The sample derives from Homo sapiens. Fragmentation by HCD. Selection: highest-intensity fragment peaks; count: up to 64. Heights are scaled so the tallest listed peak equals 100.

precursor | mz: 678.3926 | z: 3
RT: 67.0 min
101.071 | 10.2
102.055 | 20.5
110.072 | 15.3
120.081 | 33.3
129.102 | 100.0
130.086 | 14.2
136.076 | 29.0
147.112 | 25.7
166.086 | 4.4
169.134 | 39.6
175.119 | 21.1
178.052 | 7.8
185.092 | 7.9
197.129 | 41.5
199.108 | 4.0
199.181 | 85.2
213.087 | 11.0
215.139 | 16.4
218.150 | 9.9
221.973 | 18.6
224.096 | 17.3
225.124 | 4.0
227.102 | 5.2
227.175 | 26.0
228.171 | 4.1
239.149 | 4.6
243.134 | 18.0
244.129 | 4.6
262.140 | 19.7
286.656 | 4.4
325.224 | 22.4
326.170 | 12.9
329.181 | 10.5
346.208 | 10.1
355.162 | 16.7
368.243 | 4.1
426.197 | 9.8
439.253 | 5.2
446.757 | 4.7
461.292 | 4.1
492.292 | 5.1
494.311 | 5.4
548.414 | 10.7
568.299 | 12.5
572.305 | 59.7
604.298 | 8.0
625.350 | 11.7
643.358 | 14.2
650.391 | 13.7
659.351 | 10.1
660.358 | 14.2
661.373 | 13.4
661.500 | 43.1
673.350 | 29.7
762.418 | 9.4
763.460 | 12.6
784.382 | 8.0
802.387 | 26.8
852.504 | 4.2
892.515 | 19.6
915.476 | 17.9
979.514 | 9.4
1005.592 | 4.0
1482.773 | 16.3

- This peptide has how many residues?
  It has 18 residues.

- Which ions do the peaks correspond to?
  101.071 → imm Q
102.055 → imm E
129.102 → y1-H2O+
130.086 → y1-NH3+
147.112 → y1+
199.181 → a2+
218.150 → y2+
227.175 → b2+
286.656 → y5++
325.224 → internal PVK
326.170 → internal PVE
329.181 → y3-NH3+
346.208 → y3+
355.162 → internal PEQ
426.197 → internal PEQA
439.253 → internal PVEI
568.299 → internal PVEIE
572.305 → y5+
650.391 → internal PVKPVE
673.350 → y6+
784.382 → y7-H2O+
802.387 → y7+
915.476 → y8+
1482.773 → y13+

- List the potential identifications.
  LLPVKPVEIEIETPEQAK
Match confidence: near certain

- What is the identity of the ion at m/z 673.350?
  The ion at m/z 673.350 is y6+, corresponding to the last 6 residues (TPEQAK), charge 1+.

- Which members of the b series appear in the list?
  b2.

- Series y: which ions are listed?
  y1, y2, y3, y5, y6, y7, y8 and y13.